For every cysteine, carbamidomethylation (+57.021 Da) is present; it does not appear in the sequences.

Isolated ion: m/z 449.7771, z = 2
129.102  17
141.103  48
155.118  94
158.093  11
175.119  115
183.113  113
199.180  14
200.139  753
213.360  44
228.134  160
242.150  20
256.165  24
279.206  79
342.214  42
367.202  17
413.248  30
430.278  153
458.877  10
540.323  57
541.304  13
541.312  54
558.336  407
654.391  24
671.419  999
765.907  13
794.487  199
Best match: NIIQAK(+56.03)R
Conf.: 90%
Mods: propionylation on K6; Elemental formula: C39H71N13O11; Calculated monoisotopic mass: 897.5396 Da; Precursor mass error: +0.1 ppm; Backbone bonds with an ion: 4 of 6; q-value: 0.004; Observed mass: 897.540 Da
Ions assigned: 158.093 = y1-17 | 175.119 = y1 | 200.139 = a2 | 228.134 = b2 | 242.150 = IQ internal | 256.165 = AK(+56.03) internal | 342.214 = y2-17 | 413.248 = y3-17 | 430.278 = y3 | 540.323 = y4-18 | 541.312 = y4-17 | 558.336 = y4 | 654.391 = y5-17 | 671.419 = y5

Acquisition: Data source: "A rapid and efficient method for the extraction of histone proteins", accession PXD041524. Derived from Saccharomyces cerevisiae. Digestion of the proteins employed trypsin. Spectra were acquired on Q Exactive HF.